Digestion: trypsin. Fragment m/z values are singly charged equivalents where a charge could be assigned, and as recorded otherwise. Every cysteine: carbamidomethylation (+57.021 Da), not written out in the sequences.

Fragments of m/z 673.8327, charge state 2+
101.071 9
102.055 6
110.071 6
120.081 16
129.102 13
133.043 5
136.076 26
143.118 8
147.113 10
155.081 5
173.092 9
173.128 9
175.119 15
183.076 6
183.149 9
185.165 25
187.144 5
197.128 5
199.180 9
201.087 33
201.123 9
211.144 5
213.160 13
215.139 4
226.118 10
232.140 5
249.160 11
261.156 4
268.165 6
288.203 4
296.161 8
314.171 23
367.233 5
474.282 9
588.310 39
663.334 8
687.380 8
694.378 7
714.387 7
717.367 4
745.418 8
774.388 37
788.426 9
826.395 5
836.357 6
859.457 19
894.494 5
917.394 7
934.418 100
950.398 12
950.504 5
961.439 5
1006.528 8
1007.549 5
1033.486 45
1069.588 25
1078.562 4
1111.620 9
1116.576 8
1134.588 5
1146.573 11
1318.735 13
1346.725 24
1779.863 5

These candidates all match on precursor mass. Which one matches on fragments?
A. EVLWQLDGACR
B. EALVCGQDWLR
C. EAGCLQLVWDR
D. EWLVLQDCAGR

Best fit: B
Series b and y, matched ions: 1 for A, 10 for B, 3 for C and 2 for D.

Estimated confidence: 99%
Peaks accounted for: Imm-Q 101.07, a1 102.06, Imm-C(cam) 133.04, a2 173.09, y1 175.12, b2-H2O 183.08, b2 201.09, y2 288.20, b3-H2O 296.16, b3 314.17, y3 474.28, y5 717.37, y6 774.39, y7-NH3 917.39, y7 934.42, y8 1033.49, y9 1146.57